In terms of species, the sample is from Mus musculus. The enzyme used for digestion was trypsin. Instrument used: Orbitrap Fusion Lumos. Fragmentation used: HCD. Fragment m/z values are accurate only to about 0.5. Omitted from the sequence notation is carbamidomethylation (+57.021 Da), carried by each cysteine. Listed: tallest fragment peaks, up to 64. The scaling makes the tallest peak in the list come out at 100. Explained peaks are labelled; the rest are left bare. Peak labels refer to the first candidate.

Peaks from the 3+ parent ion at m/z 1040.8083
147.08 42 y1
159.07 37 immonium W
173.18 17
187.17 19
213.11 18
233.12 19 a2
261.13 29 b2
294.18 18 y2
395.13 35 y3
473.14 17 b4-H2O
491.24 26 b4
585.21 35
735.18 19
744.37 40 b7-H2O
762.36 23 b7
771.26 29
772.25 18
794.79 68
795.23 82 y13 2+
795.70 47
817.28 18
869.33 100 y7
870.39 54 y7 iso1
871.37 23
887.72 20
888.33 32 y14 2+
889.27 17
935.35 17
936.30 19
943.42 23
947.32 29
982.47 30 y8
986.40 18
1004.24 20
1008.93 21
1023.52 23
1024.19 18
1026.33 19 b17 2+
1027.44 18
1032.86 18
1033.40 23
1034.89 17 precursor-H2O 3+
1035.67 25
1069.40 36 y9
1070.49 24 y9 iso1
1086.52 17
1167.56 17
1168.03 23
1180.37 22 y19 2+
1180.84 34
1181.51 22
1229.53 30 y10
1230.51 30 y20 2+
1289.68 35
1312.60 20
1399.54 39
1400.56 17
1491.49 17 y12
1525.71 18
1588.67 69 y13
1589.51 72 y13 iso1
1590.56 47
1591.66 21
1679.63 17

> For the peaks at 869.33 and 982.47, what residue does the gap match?
The residue matching the gap of 113.14 is leucine or isoleucine (L/I), residue mass 113.08.

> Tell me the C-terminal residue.
Lysine (K).

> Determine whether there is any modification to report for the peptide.
Yes, as follows: oxidation on M16.

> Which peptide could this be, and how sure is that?
IFETLGTPTEEQWPDM[Oxidation]CSLPDYVTFK
Assignment confidence: 99%

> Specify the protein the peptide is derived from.
Cyclin-dependent kinase 7 (Cdk7, Q03147), residues 225 to 250.